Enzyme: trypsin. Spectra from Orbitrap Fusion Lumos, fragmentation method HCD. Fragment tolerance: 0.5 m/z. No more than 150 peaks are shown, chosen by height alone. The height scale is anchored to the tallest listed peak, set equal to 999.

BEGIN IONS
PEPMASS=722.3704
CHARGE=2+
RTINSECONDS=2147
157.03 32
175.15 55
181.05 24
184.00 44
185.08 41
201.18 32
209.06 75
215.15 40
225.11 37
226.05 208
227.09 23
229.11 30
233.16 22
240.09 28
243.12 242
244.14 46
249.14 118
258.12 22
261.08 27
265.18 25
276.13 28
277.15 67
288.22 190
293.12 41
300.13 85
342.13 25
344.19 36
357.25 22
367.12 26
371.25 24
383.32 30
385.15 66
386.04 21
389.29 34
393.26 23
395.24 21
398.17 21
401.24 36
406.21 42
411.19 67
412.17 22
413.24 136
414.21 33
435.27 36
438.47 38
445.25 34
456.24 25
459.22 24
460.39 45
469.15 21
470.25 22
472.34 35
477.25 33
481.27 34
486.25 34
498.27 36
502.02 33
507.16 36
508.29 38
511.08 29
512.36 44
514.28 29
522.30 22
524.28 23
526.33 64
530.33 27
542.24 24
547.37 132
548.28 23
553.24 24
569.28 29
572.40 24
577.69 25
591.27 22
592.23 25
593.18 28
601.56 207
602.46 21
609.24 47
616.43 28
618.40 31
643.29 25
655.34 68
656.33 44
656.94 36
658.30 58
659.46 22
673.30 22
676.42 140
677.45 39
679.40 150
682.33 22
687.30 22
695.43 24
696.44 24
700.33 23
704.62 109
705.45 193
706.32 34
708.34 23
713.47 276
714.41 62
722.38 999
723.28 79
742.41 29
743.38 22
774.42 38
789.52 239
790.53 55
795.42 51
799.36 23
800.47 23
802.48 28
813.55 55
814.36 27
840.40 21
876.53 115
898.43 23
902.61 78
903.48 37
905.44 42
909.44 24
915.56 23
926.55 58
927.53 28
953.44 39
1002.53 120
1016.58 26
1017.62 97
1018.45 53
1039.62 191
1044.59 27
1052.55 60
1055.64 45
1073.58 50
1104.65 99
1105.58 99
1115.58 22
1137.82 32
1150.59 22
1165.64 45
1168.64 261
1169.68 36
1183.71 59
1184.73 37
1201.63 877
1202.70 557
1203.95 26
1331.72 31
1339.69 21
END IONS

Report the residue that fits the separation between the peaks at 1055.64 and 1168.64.
Between the peaks lies a gap of 113.00, matching leucine or isoleucine (L/I), for which the residue mass is 113.08.

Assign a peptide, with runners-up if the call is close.
NQPSDIIESALEK
Certainty: 99%

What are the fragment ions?
215.15 is a(2), 225.11 is b(2)-H2O, 226.05 is b(2)-NH3, 243.12 is b(2), 276.13 is y(2), 371.25 is y(3)-H2O, 389.29 is y(3), 460.39 is y(4), 514.28 is a(5), 524.28 is b(5)-H2O, 530.33 is y(5)-NH3, 542.24 is b(5), 547.37 is y(5), 548.28 is y(5) iso1, 601.56 is y(11)^2, 655.34 is b(6), 676.42 is y(6), 677.45 is y(6) iso1, 713.47 is p-H2O^2, 789.52 is y(7), 790.53 is y(7) iso1, 902.61 is y(8), 903.48 is y(8) iso1, 1017.62 is y(9), 1018.45 is y(9) iso1, 1055.64 is b(10), 1104.65 is y(10), 1150.59 is b(11)-H2O, 1168.64 is b(11), 1169.68 is b(11) iso1, 1183.71 is y(11)-H2O, 1201.63 is y(11), 1202.70 is y(11) iso1

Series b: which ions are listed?
b2, b5, b6, b10 and b11.